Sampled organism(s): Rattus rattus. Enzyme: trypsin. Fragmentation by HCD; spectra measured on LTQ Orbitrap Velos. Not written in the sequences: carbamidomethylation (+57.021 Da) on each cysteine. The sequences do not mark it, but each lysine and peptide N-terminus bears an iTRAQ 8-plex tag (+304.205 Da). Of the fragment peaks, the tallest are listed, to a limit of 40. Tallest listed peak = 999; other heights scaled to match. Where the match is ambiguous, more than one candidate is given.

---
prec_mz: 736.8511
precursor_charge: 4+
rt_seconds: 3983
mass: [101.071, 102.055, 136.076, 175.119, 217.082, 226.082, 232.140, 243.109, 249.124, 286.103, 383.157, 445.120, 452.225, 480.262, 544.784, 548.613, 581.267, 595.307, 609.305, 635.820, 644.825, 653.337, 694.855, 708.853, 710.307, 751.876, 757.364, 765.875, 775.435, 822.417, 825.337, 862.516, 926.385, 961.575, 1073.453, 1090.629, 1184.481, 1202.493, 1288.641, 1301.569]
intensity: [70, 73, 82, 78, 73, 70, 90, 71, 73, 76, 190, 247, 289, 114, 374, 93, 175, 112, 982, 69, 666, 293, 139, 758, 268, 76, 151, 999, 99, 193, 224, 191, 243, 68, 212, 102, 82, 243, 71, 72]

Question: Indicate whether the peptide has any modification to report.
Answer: No, none to report.

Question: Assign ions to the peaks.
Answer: 175.119: y1, 232.140: y2, 452.225: y4, 581.267: y5, 710.307: y6, 825.337: y7, 926.385: y8, 1073.453: y9, 1202.493: y10, 1301.569: y11, 775.435: b4, 480.262: b6^2, 544.784: b7^2, 609.305: b8^2, 1288.641: b9, 644.825: b9^2, 708.853: b10^2, 765.875: b11^2, 822.417: b12^2, 1184.481: y10-H2O, 635.820: b9-H2O^2, 757.364: b11-NH3^2, 217.082: internal-SE, 243.109: internal-QN, 249.124: internal-FT, 101.071: immonium Q, 102.055: immonium E, 136.076: immonium Y

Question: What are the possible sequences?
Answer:
  ARENPSEEAQNLVEFTDEEGYGR	firm, 99%